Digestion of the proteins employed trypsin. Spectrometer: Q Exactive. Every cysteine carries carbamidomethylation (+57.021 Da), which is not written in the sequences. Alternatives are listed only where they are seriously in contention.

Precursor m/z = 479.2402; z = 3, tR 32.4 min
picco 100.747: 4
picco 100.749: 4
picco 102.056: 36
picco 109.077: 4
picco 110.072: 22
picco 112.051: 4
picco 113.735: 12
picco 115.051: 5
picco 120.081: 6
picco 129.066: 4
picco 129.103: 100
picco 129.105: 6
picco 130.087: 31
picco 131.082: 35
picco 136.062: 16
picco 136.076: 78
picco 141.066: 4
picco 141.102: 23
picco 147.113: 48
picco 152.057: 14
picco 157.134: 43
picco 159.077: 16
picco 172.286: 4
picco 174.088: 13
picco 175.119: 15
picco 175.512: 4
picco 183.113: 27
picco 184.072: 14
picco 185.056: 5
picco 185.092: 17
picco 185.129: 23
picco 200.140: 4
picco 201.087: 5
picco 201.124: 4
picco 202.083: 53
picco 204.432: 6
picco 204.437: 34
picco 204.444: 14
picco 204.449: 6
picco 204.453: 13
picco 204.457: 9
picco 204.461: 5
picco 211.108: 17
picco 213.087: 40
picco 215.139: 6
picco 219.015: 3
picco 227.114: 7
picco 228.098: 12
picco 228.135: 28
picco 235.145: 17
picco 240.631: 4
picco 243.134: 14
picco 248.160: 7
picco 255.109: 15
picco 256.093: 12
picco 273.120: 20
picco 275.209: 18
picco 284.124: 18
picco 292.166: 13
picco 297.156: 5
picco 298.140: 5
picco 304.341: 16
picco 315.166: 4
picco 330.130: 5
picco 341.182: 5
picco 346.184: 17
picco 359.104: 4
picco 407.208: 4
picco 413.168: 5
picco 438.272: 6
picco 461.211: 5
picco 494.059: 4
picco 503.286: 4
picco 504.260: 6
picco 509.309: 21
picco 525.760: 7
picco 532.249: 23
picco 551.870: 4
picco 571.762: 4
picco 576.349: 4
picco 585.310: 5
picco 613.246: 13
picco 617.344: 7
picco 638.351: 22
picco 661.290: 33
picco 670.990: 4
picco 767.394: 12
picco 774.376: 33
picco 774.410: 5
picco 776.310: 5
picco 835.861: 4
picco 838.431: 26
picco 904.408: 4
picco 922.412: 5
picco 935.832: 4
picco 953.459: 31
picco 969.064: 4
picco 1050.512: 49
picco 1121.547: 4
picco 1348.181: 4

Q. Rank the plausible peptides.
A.
1) INSAPDAEEAYKK (confidence 0.99)

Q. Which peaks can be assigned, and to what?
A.
- 147.11: y(1)+
- 275.21: y(2)+
- 438.27: y(3)+
- 509.31: y(4)+
- 638.35: y(5)+
- 767.39: y(6)+
- 838.43: y(7)+
- 953.46: y(8)+
- 1050.51: y(9)+
- 525.76: y(9)++
- 1121.55: y(10)+
- 228.14: b(2)+
- 315.17: b(3)+
- 129.10: y(1)-H2O+
- 130.09: y(1)-NH3+
- 211.11: b(2)-NH3+
- 297.16: b(3)-H2O+
- 298.14: b(3)-NH3+
- 200.14: a(2)+
- 255.11: internal NSA-H2O
- 273.12: internal NSA
- 284.12: internal APD
- 330.13: internal AEE
- 413.17: internal PDAE
- 613.25: internal PDAEEA
- 102.06: E immonium
- 136.08: Y immonium

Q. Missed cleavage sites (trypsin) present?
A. 1 left uncut: after K12.

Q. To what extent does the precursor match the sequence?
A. The calculated m/z is 479.2403, so the error is -0.2 ppm.

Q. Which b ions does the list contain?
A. b2 and b3.